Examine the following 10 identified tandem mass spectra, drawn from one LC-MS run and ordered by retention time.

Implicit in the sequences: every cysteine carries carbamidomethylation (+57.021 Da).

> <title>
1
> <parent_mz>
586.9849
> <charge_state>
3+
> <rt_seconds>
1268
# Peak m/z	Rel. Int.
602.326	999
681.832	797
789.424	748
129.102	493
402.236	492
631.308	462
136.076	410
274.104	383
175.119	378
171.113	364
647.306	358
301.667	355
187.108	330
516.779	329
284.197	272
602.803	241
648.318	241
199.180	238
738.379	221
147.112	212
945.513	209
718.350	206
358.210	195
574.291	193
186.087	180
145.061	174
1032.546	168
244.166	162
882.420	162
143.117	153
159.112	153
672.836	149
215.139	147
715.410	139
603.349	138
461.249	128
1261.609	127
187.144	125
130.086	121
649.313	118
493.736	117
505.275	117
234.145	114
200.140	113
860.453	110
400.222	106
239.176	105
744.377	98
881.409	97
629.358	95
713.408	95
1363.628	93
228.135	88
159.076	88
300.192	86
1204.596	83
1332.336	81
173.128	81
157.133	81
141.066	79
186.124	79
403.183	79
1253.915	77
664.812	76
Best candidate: VAIITGGN[+0.9840]SGVGEQTAKR (confidence 99%)
From protein: Oxidoreductase, short chain dehydrogenase/reductase family protein (ANACAC_00898, B0MBV8)
Residues whose order the peaks leave open: V1-A2, G10-V11, G12-E13, Q14-K17
Fragment matches: 143.12 a2, 171.11 b2, 175.12 y1, 284.20 b3, 516.78 y10^2+, 574.29 y11^2+, 602.80 y12^2+, 603.35 y5, 631.31 y13^2+, 672.84 y14-H2O^2+, 681.83 y14^2+, 738.38 y15^2+, 789.42 y7, 945.51 y9, 1032.55 y10, 1204.60 y12, 1261.61 y13

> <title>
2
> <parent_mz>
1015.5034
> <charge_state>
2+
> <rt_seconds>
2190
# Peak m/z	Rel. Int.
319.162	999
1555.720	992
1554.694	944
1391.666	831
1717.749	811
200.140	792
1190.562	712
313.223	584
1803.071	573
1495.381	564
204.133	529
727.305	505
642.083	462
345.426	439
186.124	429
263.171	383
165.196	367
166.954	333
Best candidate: AKIYYQEDCNLSLLDGK (confidence 90%)
From protein: Ketol-acid reductoisomerase (NADP(+)) (ilvC, B0MCX7)
Residues whose order the peaks leave open: A1-K2, Q6-L14, G16-K17
Fragment matches: 186.12 y2-H2O, 200.14 b2, 204.13 y2, 313.22 b3, 319.16 y3, 1391.67 y12, 1554.69 y13, 1717.75 y14

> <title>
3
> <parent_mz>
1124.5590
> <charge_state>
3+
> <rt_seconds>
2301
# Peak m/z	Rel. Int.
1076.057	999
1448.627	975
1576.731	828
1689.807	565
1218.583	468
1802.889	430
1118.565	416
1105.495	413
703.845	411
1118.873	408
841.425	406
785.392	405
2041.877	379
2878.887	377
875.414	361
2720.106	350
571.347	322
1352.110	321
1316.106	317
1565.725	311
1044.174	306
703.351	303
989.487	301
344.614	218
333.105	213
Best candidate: IKSFGHAGDGNLHAYILKDDLTEEQWQER selected as M+1 (confidence 85%); else IKSFGHAGDGN[+0.9840]LHAYILKDDLTEEQWQER (confidence 5%)
The extra dalton could be deamidation or an isotope peak.
From protein: Glycolate oxidase, subunit GlcD (ANACAC_01353, B0MCR1)
Residues whose order the peaks leave open: I1-A14, T22-R29
Fragment matches (top candidate): 703.35 b14^2+, 841.43 b16^2+, 1105.50 y8, 1218.58 y9, 1448.63 y11, 1576.73 y12, 1689.81 y13, 1802.89 y14

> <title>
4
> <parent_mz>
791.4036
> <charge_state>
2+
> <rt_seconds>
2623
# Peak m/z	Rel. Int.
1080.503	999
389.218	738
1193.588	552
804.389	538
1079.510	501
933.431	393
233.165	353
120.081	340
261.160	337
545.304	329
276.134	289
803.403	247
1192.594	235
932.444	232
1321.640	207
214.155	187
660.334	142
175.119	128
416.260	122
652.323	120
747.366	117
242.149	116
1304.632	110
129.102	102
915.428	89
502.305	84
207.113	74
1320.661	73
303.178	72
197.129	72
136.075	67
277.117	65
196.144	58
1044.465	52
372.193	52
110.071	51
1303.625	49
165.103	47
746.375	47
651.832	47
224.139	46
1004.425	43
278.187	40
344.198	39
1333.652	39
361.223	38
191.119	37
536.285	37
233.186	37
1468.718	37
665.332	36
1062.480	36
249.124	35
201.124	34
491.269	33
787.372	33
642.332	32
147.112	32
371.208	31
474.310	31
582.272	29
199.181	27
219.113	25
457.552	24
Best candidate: IFQIFEGSN[+0.9840]EIQR (confidence 99%)
From protein: Acyl-CoA dehydrogenase, C-terminal domain protein (ANACAC_01346, B0MCQ4)
Residues whose order the peaks leave open: none
Fragment matches: 120.08 immonium F, 175.12 y1, 214.16 internal QI-CO, 233.17 a2, 242.15 internal QI, 249.12 internal FE-CO, 261.16 b2, 276.13 internal FQ, 277.12 internal FE, 303.18 y2, 361.22 a3, 371.21 b3-H2O, 372.19 b3-NH3, 389.22 b3, 416.26 y3, 474.31 a4, 502.31 b4, 536.29 internal FQIF, 545.30 y4, 642.33 y5-H2O, 652.32 y11-H2O^2+, 660.33 y5, 747.37 y6, 787.37 y7-NH3, 804.39 y7, 915.43 y8-H2O, 933.43 y8, 1062.48 y9-H2O, 1080.50 y9, 1193.59 y10, 1303.63 y11-H2O, 1304.63 y11-NH3, 1321.64 y11, 1468.72 y12

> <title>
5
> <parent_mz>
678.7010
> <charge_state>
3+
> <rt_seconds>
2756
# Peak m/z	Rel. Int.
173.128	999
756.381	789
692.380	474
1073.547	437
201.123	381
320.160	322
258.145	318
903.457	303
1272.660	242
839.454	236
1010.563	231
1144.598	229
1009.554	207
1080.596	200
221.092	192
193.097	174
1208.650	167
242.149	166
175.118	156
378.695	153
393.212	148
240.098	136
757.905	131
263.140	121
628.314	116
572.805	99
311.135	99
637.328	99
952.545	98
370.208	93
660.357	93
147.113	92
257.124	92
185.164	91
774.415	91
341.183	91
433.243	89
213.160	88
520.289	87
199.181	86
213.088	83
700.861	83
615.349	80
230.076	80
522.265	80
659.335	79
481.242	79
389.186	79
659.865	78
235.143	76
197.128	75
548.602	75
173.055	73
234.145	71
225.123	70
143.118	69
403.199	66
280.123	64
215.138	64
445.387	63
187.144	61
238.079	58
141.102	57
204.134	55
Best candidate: SIGYVIQQAGLFPHM[+15.9949]TVR selected as M+1 (confidence 85%); else anything else (confidence 15%)
From protein: Quaternary amine transport ATP-binding protein (proV, B0MJK1)
Residues whose order the peaks leave open: S1-I2, Y4-I6, G10-L11, M15-V17
Fragment matches: 173.13 a2, 175.12 y1, 185.16 internal VI-CO, 193.10 internal GY-CO, 201.12 b2, 213.16 internal VI, 221.09 internal GY, 235.14 internal YV-CO, 242.15 internal IQ, 257.12 internal QQ, 258.15 b3, 263.14 internal YV, 320.16 internal GYV, 370.21 internal IQQ, 378.70 y6^2+, 403.20 b4-H2O, 433.24 internal IGYV, 522.27 y4, 572.81 y10^2+, 615.35 b6-H2O, 628.31 y11-NH3^2+, 659.34 y5, 692.38 y6-CH4SO, 700.86 y12^2+, 756.38 y6, 839.45 y7-CH4SO, 903.46 y7, 1009.55 y9-CH4SO, 1010.56 y9-CH4SO isotope, 1073.55 y9, 1080.60 y10-CH4SO, 1144.60 y10, 1208.65 y11-CH4SO, 1272.66 y11

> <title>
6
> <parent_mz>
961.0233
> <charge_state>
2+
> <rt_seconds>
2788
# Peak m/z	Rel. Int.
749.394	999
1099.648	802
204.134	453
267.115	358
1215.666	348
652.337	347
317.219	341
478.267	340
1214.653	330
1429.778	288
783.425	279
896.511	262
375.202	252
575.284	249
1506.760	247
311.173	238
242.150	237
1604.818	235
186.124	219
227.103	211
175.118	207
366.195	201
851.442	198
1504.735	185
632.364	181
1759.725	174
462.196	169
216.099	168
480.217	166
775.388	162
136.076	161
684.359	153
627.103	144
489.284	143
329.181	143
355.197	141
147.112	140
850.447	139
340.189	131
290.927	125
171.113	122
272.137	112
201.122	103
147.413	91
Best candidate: ISQYTIDPEKISEVIGK selected as M+1 (confidence 99%)
From protein: Polyribonucleotide nucleotidyltransferase (pnp, B0M9S4)
Residues whose order the peaks leave open: I1-S2, Y4-I6, P8-I11, S12-E13
Fragment matches: 136.08 immonium Y, 147.11 y1, 186.12 y2-H2O, 201.12 b2, 204.13 y2, 311.17 b3-H2O, 317.22 y3, 329.18 b3, 355.20 internal PEK, 575.28 b5-H2O, 632.36 y6, 850.45 b15-NH3^2+, 851.44 y15-H2O^2+, 1099.65 y10, 1214.65 y11, 1215.67 y11 isotope, 1504.74 b13

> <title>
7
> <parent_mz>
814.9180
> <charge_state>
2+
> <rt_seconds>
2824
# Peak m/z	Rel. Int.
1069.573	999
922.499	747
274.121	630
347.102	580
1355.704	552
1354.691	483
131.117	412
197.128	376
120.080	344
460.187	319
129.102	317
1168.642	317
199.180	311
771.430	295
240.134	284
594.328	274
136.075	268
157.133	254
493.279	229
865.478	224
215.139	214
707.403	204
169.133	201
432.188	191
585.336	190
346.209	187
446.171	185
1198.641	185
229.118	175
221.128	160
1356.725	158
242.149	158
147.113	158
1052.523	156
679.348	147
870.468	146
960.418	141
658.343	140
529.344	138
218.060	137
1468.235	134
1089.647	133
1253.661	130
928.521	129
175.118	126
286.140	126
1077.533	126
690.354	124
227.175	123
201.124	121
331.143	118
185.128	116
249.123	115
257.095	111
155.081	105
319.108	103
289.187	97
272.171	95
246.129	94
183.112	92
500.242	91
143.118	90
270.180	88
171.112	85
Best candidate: LCGEVFGSALTFGAAK selected as M+1 (confidence 99%)
From protein: 3-dehydroquinate dehydratase (aroD, B0MDV6)
Residues whose order the peaks leave open: L1-C2, S8-A9
Fragment matches: 120.08 immonium F, 129.10 y1-H2O, 147.11 y1, 201.12 y2-NH3, 246.13 a2, 274.12 b2, 286.14 internal GEV, 289.19 y3, 331.14 b3, 346.21 y4, 347.10 internal CGE, 432.19 a4, 446.17 internal CGEV, 460.19 b4, 493.28 y5, 594.33 y6, 707.40 y7, 865.48 y9, 922.50 y10, 1052.52 y11-NH3, 1069.57 y11, 1168.64 y12, 1354.69 y14, 1355.70 y14 isotope

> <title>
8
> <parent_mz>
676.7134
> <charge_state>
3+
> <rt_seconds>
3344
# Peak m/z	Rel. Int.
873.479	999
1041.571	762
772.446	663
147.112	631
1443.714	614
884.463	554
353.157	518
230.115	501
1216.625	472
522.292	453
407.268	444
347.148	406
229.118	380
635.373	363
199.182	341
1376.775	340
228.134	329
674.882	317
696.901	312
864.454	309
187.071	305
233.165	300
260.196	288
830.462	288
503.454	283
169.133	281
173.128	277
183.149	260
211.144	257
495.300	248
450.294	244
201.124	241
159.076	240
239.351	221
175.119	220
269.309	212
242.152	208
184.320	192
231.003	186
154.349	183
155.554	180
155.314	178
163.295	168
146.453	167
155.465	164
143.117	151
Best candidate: KLGATINLDDITHIDFLK selected as M+1 (confidence 99%)
From protein: Diaminopimelate decarboxylase (ANACAC_01983, B0MEI8)
Residues whose order the peaks leave open: K1-L8
Fragment matches: 147.11 y1, 230.12 internal GAT, 242.15 internal LGA, 260.20 y2, 407.27 y3, 522.29 y4, 635.37 y5, 772.45 y6, 873.48 y7, 884.46 b16^2+, 1041.57 b10, 1216.63 y10

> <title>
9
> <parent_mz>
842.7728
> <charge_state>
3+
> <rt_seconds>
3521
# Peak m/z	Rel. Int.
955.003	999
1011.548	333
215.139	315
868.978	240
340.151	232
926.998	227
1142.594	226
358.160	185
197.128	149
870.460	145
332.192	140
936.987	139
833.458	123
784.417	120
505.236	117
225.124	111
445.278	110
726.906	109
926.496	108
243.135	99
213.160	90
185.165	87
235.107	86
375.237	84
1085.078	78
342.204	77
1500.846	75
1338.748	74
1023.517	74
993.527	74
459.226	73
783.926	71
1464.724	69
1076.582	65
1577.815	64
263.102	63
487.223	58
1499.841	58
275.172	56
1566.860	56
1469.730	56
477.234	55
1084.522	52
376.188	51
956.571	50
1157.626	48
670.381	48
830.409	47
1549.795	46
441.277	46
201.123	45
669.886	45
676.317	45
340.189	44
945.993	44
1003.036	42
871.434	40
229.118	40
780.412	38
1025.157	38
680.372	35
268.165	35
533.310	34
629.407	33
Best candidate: EIDFLGN[+0.9840]AVNNPERPMVAILGGAK (confidence 98%)
From protein: Phosphoglycerate kinase (pgk, B0MGD2)
Residues whose order the peaks leave open: E1-I2, P12-R14, P15-V17, A18-I19, G22-K24
Fragment matches: 201.12 y2-NH3, 215.14 a2, 225.12 b2-H2O, 229.12 internal ID, 235.11 internal DF-CO, 243.14 b2, 263.10 internal DF, 275.17 y3, 332.19 y4, 340.15 b3-H2O, 358.16 b3, 376.19 internal IDF, 445.28 y5, 477.23 a4, 487.22 b4-H2O, 505.24 b4, 629.41 y7, 669.89 y13^2+, 726.91 y14^2+, 783.93 y15^2+, 833.46 y16^2+, 868.98 y17^2+, 926.50 y18^2+, 927.00 y18^2+ isotope, 945.99 y19-H2O^2+, 955.00 y19^2+, 956.57 y10, 1003.04 y20-NH3^2+, 1011.55 y20^2+, 1076.58 y21-NH3^2+, 1085.08 y21^2+, 1142.59 y22^2+, 1338.75 y13, 1549.80 y15-NH3, 1566.86 y15

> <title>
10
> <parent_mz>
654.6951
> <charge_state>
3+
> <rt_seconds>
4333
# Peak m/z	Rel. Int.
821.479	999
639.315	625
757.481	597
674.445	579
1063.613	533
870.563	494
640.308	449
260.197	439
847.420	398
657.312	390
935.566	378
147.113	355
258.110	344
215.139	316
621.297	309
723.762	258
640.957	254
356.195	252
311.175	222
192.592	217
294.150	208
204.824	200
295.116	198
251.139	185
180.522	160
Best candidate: QNIEATLQEIM[+15.9949]STLILK selected as M+1 (confidence 90%)
From protein: Lipid kinase, YegS/Rv2252/BmrU family (ANACAC_03444, B0MIJ0)
Residues whose order the peaks leave open: Q1-I3, E4-T6, L7-Q8, E9-I10, S12-I15
Fragment matches: 147.11 y1, 215.14 internal TL, 258.11 internal QE, 260.20 y2, 356.20 b3, 639.32 b6-H2O, 657.31 b6, 674.45 y6, 757.48 y7-CH4SO, 821.48 y7, 870.56 y8-CH4SO, 1063.61 y9

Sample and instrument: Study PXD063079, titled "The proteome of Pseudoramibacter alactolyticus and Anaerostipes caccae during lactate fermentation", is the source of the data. Species listed for the study: Anaerostipes caccae and Pseudoramibacter alactolyticus. Recorded for this sample: material: cells; time: mid-exponential phase. Digest: trypsin. Fragmentation by HCD; spectra measured on Q Exactive.